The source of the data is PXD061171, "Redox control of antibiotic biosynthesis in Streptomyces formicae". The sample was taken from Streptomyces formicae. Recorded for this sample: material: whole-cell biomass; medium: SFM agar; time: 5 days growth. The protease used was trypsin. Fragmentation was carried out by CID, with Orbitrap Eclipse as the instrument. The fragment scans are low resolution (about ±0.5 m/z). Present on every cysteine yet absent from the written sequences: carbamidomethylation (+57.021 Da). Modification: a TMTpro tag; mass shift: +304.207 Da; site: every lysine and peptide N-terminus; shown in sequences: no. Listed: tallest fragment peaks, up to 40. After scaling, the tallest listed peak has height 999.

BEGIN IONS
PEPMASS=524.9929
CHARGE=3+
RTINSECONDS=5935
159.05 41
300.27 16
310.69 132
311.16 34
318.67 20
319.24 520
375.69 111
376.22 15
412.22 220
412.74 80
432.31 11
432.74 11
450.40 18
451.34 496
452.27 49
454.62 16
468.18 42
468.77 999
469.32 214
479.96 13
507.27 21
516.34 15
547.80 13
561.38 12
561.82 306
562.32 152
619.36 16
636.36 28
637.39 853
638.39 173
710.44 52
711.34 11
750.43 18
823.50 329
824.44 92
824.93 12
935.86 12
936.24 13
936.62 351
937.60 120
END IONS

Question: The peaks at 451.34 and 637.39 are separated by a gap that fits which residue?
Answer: Subtraction gives 186.05, which matches the residue mass of tryptophan (W) (186.08).

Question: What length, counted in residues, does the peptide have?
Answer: 7 residues in total.

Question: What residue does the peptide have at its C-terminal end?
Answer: K, that is, lysine.

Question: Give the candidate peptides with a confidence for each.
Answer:
1. LYELIWK 0.99

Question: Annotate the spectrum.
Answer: {"468.77": "b5²⁺", "637.39": "y2", "319.24": "y2²⁺", "451.34": "y1", "936.62": "b5", "823.50": "b4", "561.82": "b6²⁺", "412.22": "b4²⁺", "638.39": "y2 iso1", "937.60": "b5 iso1", "375.69": "y3²⁺", "824.44": "b4 iso1", "710.44": "b3", "452.27": "y1 iso1", "159.05": "imm. W", "711.34": "b3 iso1"}

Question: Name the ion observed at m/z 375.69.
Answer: m/z: 375.69 | Ion: y3²⁺ | Description: the last 3 residues (IWK), charge 2+